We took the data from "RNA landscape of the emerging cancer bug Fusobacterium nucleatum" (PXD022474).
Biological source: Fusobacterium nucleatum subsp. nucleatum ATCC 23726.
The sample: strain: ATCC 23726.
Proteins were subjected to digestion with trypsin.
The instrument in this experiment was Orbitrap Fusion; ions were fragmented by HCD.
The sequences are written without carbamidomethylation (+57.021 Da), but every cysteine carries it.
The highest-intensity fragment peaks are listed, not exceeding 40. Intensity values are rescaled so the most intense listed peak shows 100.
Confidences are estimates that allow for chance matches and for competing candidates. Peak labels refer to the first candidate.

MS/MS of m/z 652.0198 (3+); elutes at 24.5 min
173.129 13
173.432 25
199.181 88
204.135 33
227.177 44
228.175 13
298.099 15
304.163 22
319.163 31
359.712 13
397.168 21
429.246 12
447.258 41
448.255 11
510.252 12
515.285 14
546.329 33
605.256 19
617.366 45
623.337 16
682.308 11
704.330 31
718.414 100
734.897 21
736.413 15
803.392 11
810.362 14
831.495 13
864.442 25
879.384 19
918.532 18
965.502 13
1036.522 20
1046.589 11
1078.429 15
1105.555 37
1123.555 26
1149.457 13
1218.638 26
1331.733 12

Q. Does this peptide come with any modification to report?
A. Yes, the peptide has deamidation on N8.

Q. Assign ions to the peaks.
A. 204.135 y2 +GK, 319.163 y3 +D, 447.258 y4 +K, 546.329 y5 +V, 617.366 y6 +A, 718.414 y7 +T, 359.712 y7++, 831.495 y8 +I, 918.532 y9 +S, 1046.589 y11 +GA, 1218.638 y13 +GN[Deamidated], 1331.733 y14 +L, 734.897 y15++ +H, 864.442 y17++ +VC, 227.177 b2 +II, 623.337 b5 +VCH, 736.413 b6 +L, 965.502 b9 +GN[Deamidated]G, 1036.522 b10 +A, 1123.555 b11 +S, 429.246 y4-H2O, 515.285 y11-NH3++, 510.252 b10-NH3++, 1105.555 b11-H2O, 199.181 a2, 298.099 internal-CH, 397.168 internal-VCH

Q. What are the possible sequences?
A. IIVCHLGN[Deamidated]GASITAVKDGK (confidence 0.95)

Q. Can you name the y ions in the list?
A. y2, y3, y4, y5, y6, y7, y8, y9, y11, y13, y14, y15 and y17.